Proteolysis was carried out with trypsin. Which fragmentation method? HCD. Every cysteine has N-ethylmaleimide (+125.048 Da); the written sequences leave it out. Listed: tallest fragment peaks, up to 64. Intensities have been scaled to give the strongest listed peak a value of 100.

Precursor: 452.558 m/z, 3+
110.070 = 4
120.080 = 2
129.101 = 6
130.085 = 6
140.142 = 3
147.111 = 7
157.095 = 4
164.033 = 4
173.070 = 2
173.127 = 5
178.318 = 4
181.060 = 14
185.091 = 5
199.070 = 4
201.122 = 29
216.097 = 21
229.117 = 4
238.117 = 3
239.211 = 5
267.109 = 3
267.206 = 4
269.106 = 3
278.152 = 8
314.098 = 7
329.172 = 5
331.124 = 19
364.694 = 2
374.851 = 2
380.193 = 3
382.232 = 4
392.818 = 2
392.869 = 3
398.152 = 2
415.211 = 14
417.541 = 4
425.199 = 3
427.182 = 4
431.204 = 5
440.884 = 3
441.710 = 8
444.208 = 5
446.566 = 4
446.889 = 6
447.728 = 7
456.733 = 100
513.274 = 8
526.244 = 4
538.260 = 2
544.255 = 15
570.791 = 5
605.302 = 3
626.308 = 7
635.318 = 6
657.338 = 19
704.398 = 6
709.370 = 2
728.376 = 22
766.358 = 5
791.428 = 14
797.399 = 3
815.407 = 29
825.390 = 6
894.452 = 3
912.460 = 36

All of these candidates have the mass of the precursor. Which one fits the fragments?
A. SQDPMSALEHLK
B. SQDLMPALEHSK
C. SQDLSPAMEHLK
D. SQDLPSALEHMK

The answer is D, SQDLPSALEHMK. Matched b and y fragment ions: 5 for A, 8 for B, 12 for C and 16 for D.

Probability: 99%
Annotation: 456.733 -> y8++; 912.460 -> y8; 201.122 -> int(DL-CO); 815.407 -> y7; 728.376 -> y6; 216.097 -> b2; 657.338 -> y5; 331.124 -> b3; 544.255 -> y4; 415.211 -> y3; 513.274 -> y9++; 278.152 -> y2; 626.308 -> y11-NH3++; 147.111 -> y1; 447.728 -> y8-H2O++; 314.098 -> b3-NH3; 130.085 -> y1-NH3; 635.318 -> int(PSALEH); 129.101 -> y1-H2O; 444.208 -> b4; 329.172 -> y5++; 185.091 -> int(PS); 570.791 -> y10++; 229.117 -> int(DL); 199.070 -> b2-NH3; 526.244 -> y4-H2O; 427.182 -> b4-NH3; 110.070 -> imm(H); 157.095 -> int(PS-CO); 269.106 -> int(HM); 267.109 -> int(EH); 380.193 -> int(LEH); 894.452 -> y8-H2O; 797.399 -> y7-H2O; 364.694 -> y6++